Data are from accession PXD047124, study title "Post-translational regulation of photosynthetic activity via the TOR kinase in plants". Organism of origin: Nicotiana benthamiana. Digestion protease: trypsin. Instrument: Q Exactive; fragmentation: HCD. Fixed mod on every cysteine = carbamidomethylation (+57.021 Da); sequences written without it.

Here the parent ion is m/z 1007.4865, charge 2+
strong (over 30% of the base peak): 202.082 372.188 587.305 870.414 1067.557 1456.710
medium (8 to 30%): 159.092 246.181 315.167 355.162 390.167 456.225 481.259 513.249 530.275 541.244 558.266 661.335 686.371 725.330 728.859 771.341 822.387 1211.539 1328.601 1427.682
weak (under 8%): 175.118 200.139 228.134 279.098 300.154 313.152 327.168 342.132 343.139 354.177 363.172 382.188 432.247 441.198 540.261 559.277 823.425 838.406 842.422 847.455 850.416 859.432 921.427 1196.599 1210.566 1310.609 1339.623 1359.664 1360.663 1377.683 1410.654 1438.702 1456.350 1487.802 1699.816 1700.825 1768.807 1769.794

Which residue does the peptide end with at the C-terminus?
K = lysine.

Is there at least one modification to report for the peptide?
None.

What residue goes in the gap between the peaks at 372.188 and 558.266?
A gap of 186.078 fits tryptophan (W), residue mass 186.079.

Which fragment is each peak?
[(246.181, "y2 +VK"), (587.305, "y5 +PED"), (686.371, "y6 +V"), (823.425, "y7 +H"), (1067.557, "y9 +PF"), (1196.599, "y10 +E"), (1359.664, "y11 +Y"), (1456.710, "y12 +P"), (728.859, "y12 2+"), (1699.816, "y14 +GW"), (850.416, "y14 2+"), (202.082, "b2 +SN"), (315.167, "b3 +L"), (372.188, "b4 +G"), (558.266, "b5 +W"), (1328.601, "b11"), (1427.682, "b12 +V"), (1768.807, "b15 +PED"), (1438.702, "y12-H2O"), (354.177, "b4-H2O"), (355.162, "b4-NH3"), (540.261, "b5-H2O"), (541.244, "b5-NH3"), (1310.609, "b11-H2O"), (1410.654, "b12-NH3"), (530.275, "a5"), (200.139, "int. NL-CO"), (228.134, "int. NL"), (342.132, "int. PED"), (382.188, "int. PFH"), (390.167, "int. PYE"), (441.198, "int. VPED"), (481.259, "int. PFHV"), (159.092, "W immonium"), (1360.663, "y11 iso1"), (1700.825, "y14 iso1")]

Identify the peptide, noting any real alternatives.
SNLGWPYEPFHVPEDVK
Posterior probability: 0.99

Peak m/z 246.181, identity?
What appears at m/z 246.181 is y2, namely the last 2 residues (VK), charge 1+.

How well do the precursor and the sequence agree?
Theoretical m/z = 1007.4889, thus error = -2.4 ppm.

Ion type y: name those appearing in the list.
y2, y5, y6, y7, y9, y10, y11, y12 and y14.